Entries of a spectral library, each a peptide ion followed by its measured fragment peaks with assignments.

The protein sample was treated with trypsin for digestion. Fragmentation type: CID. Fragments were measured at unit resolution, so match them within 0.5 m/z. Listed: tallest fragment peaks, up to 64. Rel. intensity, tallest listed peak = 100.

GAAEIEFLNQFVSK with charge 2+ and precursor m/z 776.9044
234.1 / 11 (y2)
329.2 / 7 (b4)
333.3 / 13 (y3)
442.3 / 12 (b5)
480.3 / 35 (y4)
553.4 / 6 (b6-H2O)
571.3 / 19 (b6)
608.4 / 19 (y5)
632.5 / 5
677.7 / 14 (y11++)
700.4 / 9 (b7-H2O)
704.5 / 10 (y6-H2O)
705.5 / 16
713.2 / 12 (y12++)
718.4 / 36 (b7)
722.4 / 100 (y6)
723.5 / 9 (y6 isotope)
746.1 / 22
748.7 / 5 (y13++)
754.4 / 7
755.2 / 6
758.3 / 9
759.5 / 31
760.6 / 6
765.1 / 42
765.9 / 7
766.9 / 7
767.7 / 8
813.4 / 16 (b8-H2O)
814.3 / 18
815.1 / 7
818.7 / 6
831.5 / 69 (b8)
832.5 / 6 (b8 isotope)
835.6 / 51 (y7)
836.8 / 9 (y7 isotope)
837.8 / 6
843.3 / 65
844.3 / 7
881.1 / 23
906.4 / 6
924.9 / 5
928.6 / 7 (b9-NH3)
945.6 / 12 (b9)
953.3 / 6
965.7 / 8
982.6 / 84 (y8)
983.7 / 9 (y8 isotope)
1055.4 / 6
1056.5 / 13 (b10-NH3)
1073.6 / 33 (b10)
1092.6 / 6
1094.7 / 6 (y9-NH3)
1111.7 / 80 (y9)
1112.7 / 11 (y9 isotope)
1203.7 / 7 (b11-NH3)
1220.7 / 26 (b11)
1221.7 / 6 (b11 isotope)
1224.8 / 25 (y10)
1302.6 / 11 (b12-NH3)
1319.7 / 58 (b12)
1320.7 / 10 (b12 isotope)
1353.8 / 6 (y11)
1406.7 / 15 (b13)
Estimated confidence: confident, 99%

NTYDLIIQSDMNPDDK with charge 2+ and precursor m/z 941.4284
474.3 / 46 (y4)
475.4 / 7 (y4 isotope)
494.3 / 9 (b4)
588.3 / 33 (y5)
589.3 / 12
590.3 / 7
607.3 / 17 (b5)
691.8 / 6
700.8 / 8
702.4 / 28 (y6-NH3 or b6-H2O)
703.5 / 20
719.3 / 16 (y6)
720.4 / 31 (b6)
721.4 / 12 (b6 isotope)
815.5 / 24 (b7-H2O)
816.5 / 25 (b7-NH3)
817.6 / 14 (b7-NH3 isotope)
828.9 / 5
833.7 / 32 (b7 or y14++)
834.5 / 33 (y7)
835.5 / 10 (y7 isotope)
898.7 / 6
901.9 / 7
903.5 / 6 (y8-H2O)
909.4 / 7
910.6 / 14
915.6 / 9
921.5 / 51 (y8)
922.5 / 20 (y8 isotope)
923.7 / 29
924.7 / 17
925.7 / 8
926.9 / 7
954.8 / 6
1014.5 / 6
1030.7 / 7 (b9-H2O)
1031.6 / 12 (b9-NH3)
1032.5 / 35
1033.5 / 11
1048.6 / 17 (b9)
1049.5 / 47 (y9)
1050.5 / 22 (y9 isotope)
1051.6 / 6
1090.7 / 8
1145.6 / 7
1162.6 / 100 (y10)
1163.6 / 54
1164.6 / 18
1275.5 / 28 (y11)
1276.7 / 16
1277.8 / 7
1294.7 / 16 (b11)
1295.7 / 8 (b11 isotope)
1388.7 / 10 (y12)
1389.8 / 9 (y12 isotope)
1390.7 / 12 (b12-H2O)
1391.7 / 6
1392.7 / 7
1400.0 / 17
1401.0 / 9
1408.7 / 38 (b12)
1409.7 / 29 (b12 isotope)
1410.8 / 9
1503.9 / 6 (y13)
Estimated confidence: confident, 99%

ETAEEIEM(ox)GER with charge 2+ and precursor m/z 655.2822
201.1 / 2
248.4 / 2
259.0 / 2
266.1 / 8
284.1 / 2 (b3-H2O)
304.2 / 2 (y2)
330.1 / 5
344.3 / 4
361.3 / 18 (y3)
379.2 / 2
413.2 / 4 (b4-H2O)
462.1 / 3
463.4 / 4
480.3 / 2
497.4 / 4
500.2 / 2
504.8 / 7 (y8++)
508.3 / 19 (y4)
523.6 / 3
524.4 / 5
540.5 / 11 (y9++)
542.1 / 25 (b5-H2O)
543.2 / 3 (b5-H2O isotope)
560.2 / 5 (b5)
576.2 / 3
591.5 / 6
594.3 / 6
603.6 / 2
605.5 / 2
610.4 / 5
611.4 / 3
614.6 / 5
619.5 / 15
620.4 / 8
623.6 / 6
625.2 / 2
627.1 / 6
628.1 / 2
628.8 / 2
633.3 / 3
636.7 / 20
637.4 / 100 (y5)
638.2 / 20 (y5 isotope)
642.9 / 2
643.9 / 4
644.7 / 4
645.9 / 24
646.5 / 48 (prec-H2O++)
673.3 / 8 (b6)
750.3 / 34 (y6)
751.2 / 8 (y6 isotope)
784.3 / 5 (b7-H2O)
802.3 / 3 (b7)
861.3 / 4 (y7-H2O)
879.4 / 30 (y7)
880.5 / 4 (y7 isotope)
931.1 / 4
949.4 / 7 (b8)
1008.4 / 8 (y8)
1079.4 / 11 (y9)
1117.2 / 15
1118.2 / 2
1135.4 / 14 (b10)
1136.5 / 3 (b10 isotope)
Estimated confidence: confident, 99%

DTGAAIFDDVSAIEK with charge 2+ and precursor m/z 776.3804
256.0 / 2
276.0 / 2
345.1 / 3 (b4)
389.3 / 3 (y3)
398.1 / 5
416.2 / 13 (b5)
460.3 / 6 (y4)
484.3 / 2
501.4 / 4 (a6)
511.3 / 9 (b6-H2O)
529.3 / 24 (b6)
547.4 / 11 (y5)
561.4 / 3
611.1 / 12
611.9 / 3
632.4 / 3
646.3 / 4 (y6)
658.4 / 5 (b7-H2O)
660.7 / 5
668.5 / 5 (y13++)
673.3 / 4
676.5 / 10 (b7)
677.3 / 2 (b7 isotope)
679.5 / 4
717.7 / 3
718.7 / 3
723.1 / 9
723.8 / 3
745.8 / 3
754.7 / 5
757.6 / 2
758.6 / 4
761.5 / 7 (y7)
764.0 / 3
767.2 / 3
868.5 / 7
876.5 / 26 (y8)
877.6 / 5 (y8 isotope)
925.8 / 4
926.6 / 2
954.6 / 32
955.5 / 5
956.1 / 3
987.6 / 3 (b10-H2O)
1005.5 / 10 (b10)
1006.5 / 3
1010.1 / 9
1011.0 / 2
1018.6 / 8
1019.7 / 4
1023.6 / 100 (y9)
1024.6 / 22 (y9 isotope)
1033.6 / 2
1092.6 / 4 (b11)
1136.7 / 33 (y10)
1137.7 / 11 (y10 isotope)
1163.6 / 3 (b12)
1207.7 / 17 (y11)
1208.7 / 6 (y11 isotope)
1221.7 / 3
1258.7 / 3 (b13-H2O)
1276.6 / 6 (b13)
1277.7 / 4 (b13 isotope)
1405.7 / 2 (b14)
Estimated confidence: confident, 99%